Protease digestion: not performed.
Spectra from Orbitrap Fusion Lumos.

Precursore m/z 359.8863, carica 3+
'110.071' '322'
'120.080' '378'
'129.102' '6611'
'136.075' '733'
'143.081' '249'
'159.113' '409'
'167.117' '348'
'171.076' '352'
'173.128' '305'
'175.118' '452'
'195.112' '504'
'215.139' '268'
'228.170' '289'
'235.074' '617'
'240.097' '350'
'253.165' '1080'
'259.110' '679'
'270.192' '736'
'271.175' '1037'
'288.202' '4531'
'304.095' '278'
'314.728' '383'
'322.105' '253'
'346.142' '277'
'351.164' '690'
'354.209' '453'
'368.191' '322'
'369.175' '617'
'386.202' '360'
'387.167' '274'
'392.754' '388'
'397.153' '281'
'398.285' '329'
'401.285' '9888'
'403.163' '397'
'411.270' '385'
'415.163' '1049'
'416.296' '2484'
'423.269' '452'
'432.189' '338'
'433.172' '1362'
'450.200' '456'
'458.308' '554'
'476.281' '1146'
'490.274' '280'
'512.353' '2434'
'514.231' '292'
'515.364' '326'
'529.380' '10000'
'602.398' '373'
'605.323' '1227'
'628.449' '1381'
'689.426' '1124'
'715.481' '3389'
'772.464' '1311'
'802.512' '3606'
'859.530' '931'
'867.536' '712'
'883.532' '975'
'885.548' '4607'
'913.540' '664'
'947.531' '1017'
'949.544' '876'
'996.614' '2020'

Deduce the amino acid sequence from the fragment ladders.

The precursor at m/z 359.8863 with charge 3+ has a neutral mass of 1076.637 Da.

y-ion series, C-terminus onward, starting at 19.018 (water plus a proton):
y2 288.202: +269.184 = a gap that fits L/I + R (order open)
y3 401.285: +113.083 = L/I
y4 529.380: +128.095 = K
y5 628.449: +99.069 = V
y6 715.481: +87.032 = S
y7 802.512: +87.031 = S
y8 949.544: +147.032 = M(+15.99)
Delta (MH+ - last y): 128.10 = K

Together the steps give KM[+15.9949]SSVKL<gap 269.184>, with each open stretch written as its mass. Each L may be isoleucine.

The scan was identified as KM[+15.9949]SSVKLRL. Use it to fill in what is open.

Gap 269.184 -> RL (269.185)
Peptide mass: 1076.638 Da (calculated).

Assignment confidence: 99%
Matched peaks: {"228.170": "internal VK", "235.074": "internal M[+15.9949]S", "259.110": "b2-NH3", "270.192": "y2-H2O", "271.175": "y2-NH3", "288.202": "y2", "304.095": "internal M[+15.9949]SS-H2O", "314.728": "y5^2", "322.105": "internal M[+15.9949]SS", "346.142": "b3-NH3", "354.209": "parent-NH3^3", "386.202": "b4-CH4SO", "392.754": "y7-H2O^2", "398.285": "internal KLR", "401.285": "y3", "432.189": "b4-H2O", "433.172": "b4-NH3", "450.200": "b4", "512.353": "y4-NH3", "529.380": "y4", "628.449": "y5", "715.481": "y6", "802.512": "y7", "885.548": "y8-CH4SO", "949.544": "y8"}